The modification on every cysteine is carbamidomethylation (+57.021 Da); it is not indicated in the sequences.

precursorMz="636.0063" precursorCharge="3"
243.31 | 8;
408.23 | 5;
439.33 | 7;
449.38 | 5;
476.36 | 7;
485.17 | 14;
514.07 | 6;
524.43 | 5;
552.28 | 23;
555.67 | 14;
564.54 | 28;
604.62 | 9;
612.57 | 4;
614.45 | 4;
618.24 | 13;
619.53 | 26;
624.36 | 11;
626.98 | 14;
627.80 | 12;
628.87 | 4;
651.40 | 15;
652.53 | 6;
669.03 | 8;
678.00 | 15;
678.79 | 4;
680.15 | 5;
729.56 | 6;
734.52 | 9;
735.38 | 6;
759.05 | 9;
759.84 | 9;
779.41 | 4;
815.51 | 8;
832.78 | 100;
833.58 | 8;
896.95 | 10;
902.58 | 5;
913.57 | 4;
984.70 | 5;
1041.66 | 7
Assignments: no assignments
Putative peptide: unassigned

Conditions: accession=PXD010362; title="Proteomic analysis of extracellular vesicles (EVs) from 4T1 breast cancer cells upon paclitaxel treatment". Species of origin: Mus musculus. Sample conditions: strain: 4T1; material: extracellular vesicles; treatment: paclitaxel; time: 72 h; medium: EV-depleted medium with 5% FBS. Source instrument: LTQ Orbitrap Elite. Expect fragment mass errors of up to 0.5 m/z.